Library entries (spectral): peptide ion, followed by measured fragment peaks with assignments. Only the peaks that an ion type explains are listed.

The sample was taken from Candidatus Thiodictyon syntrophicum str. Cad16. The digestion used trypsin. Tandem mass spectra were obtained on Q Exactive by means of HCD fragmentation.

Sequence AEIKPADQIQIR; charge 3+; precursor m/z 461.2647
158.09,101 (y1-NH3)
173.09,722 (a2)
175.12,462 (y1)
201.09,548 (b2)
242.15,57 (internal QI)
242.19,93 (internal IK)
284.12,86 (internal PAD)
288.20,131 (y2)
399.23,133 (y3-NH3)
412.18,129 (internal PADQ)
416.26,999 (y3)
470.76,243 (y8(2+))
529.34,503 (y4)
534.81,108 (y9(2+))
640.38,383 (y5-NH3)
657.40,147 (y5)
725.38,92 (b7)
772.43,86 (y6)
826.44,82 (y7-NH3)
843.47,113 (y7)
923.49,90 (y8-NH3)
940.52,985 (y8)
Estimated confidence: very high, 99%

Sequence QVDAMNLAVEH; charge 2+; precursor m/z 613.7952
156.08,999 (y1)
200.14,535 (a2)
210.12,96 (b2-H2O)
211.11,167 (b2-NH3)
229.12,205 (internal VE)
246.09,113 (internal MN)
267.11,436 (y2-H2O)
285.12,559 (y2)
299.17,186 (internal NLA)
300.15,118 (internal AVE)
325.15,97 (b3-H2O)
326.13,380 (b3-NH3)
384.19,139 (y3)
396.19,91 (b4-H2O)
397.17,425 (b4-NH3)
455.22,161 (y4)
568.31,104 (y5)
604.79,119 (precursor-H2O(2+))
682.35,175 (y6)
813.39,175 (y7)
825.39,385 (b8-H2O)
999.45,155 (y9)
Estimated confidence: very high, 99%

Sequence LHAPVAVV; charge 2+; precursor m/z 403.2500
169.13,139 (internal PV-CO)
197.13,67 (internal PV)
209.10,93 (internal HA)
217.15,65 (y2)
251.15,701 (b2)
268.16,235 (internal APV)
322.19,932 (b3)
339.20,75 (internal APVA)
367.23,115 (internal PVAV)
518.31,375 (b5)
561.35,235 (a6)
589.35,999 (b6)
660.42,98 (a7)
688.41,124 (b7)
Estimated confidence: high, 95%

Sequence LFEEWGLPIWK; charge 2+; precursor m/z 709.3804
120.08,560 (imm. F)
129.10,23 (y1-H2O)
130.09,26 (y1-NH3)
143.12,17 (internal GL-CO)
147.11,74 (y1)
159.09,299 (imm. W)
171.11,15 (internal GL)
183.15,87 (internal LP-CO)
211.14,130 (internal LP)
231.10,18 (internal EE-CO)
233.16,865 (a2)
241.08,51 (internal EE-H2O)
244.11,22 (internal WG)
249.12,100 (internal FE-CO)
259.09,71 (internal EE)
261.16,405 (b2)
268.16,25 (internal GLP)
277.12,142 (internal FE)
288.13,16 (internal EW-CO)
315.18,57 (y2-H2O)
316.13,11 (internal EW)
316.16,51 (y2-NH3)
333.19,357 (y2)
357.19,25 (internal WGL)
362.21,13 (a3)
381.25,29 (internal GLPI)
390.20,93 (b3)
397.22,96 (internal PIW)
406.16,98 (internal FEE)
427.16,24 (internal EEW-H2O)
441.75,20 (y7-NH3(2+))
445.17,45 (internal EEW)
446.28,18 (y3)
454.24,56 (internal WGLP)
491.25,22 (a4)
502.19,19 (internal EEWG)
519.24,69 (b4)
525.32,19 (y4-H2O)
543.33,999 (y4)
656.42,86 (y5)
705.32,23 (b5)
713.43,443 (y6)
762.35,61 (b6)
899.51,371 (y7)
1010.54,45 (y8-H2O)
1028.56,225 (y8)
1139.59,56 (y9-H2O)
1157.60,290 (y9)
1304.67,70 (y10)
Estimated confidence: very high, 99%

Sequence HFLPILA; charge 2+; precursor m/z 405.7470
120.08,74 (imm. F)
203.14,210 (y2)
257.14,136 (a2)
285.13,742 (b2)
380.21,999 (b3-H2O)
398.22,747 (b3)
495.27,157 (b4)
608.36,401 (b5)
Estimated confidence: high, 90%